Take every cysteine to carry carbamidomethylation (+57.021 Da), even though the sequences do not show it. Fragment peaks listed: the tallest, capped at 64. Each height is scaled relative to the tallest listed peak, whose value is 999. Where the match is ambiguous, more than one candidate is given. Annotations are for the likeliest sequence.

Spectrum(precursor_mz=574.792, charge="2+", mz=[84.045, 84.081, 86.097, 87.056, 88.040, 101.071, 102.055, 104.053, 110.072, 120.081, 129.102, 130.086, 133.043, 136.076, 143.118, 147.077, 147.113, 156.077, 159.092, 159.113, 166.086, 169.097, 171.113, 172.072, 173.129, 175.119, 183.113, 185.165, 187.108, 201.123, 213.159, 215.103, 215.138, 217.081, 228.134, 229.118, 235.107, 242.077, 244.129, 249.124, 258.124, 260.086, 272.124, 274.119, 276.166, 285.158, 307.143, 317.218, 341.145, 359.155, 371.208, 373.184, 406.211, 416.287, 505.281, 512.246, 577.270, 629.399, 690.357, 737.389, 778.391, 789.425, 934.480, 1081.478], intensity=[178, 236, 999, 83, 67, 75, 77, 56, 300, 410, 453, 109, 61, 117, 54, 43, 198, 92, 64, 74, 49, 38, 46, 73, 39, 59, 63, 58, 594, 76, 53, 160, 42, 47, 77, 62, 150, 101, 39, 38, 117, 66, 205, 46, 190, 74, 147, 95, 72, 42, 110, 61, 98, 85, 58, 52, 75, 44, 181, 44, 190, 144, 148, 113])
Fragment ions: 147.113 is y1; 307.143 is y2; 406.211 is y3; 505.281 is y4; 778.391 is y6; 934.480 is y8; 215.103 is b2; 272.124 is b3; 129.102 is y1-H2O; 130.086 is y1-NH3; 88.040 is a1; 187.108 is a2; 244.129 is a3; 373.184 is internal VSW; 84.081 is imm(K-NH3); 133.043 is imm(C(cam)); 159.092 is imm(W)
Call: DVGVSWVVCK (very strong, 99%)
Modifications: only the fixed ones
Molecular formula: C51H81N13O15S
Bonds covered: 7 of 9
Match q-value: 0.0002
Protein: Malate dehydrogenase (NEMVEDRAFT_v1g202059, A7RTU3)
Protein's organism: Nematostella vectensis
Measured neutral mass: 1147.569 Da

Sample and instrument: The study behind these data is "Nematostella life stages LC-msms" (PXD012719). Organism of origin: Nematostella vectensis. Proteins were subjected to digestion with trypsin. Spectrometer: Q Exactive. Multiply charged fragments may be listed at their singly charged m/z, since the data were charge-deconvoluted.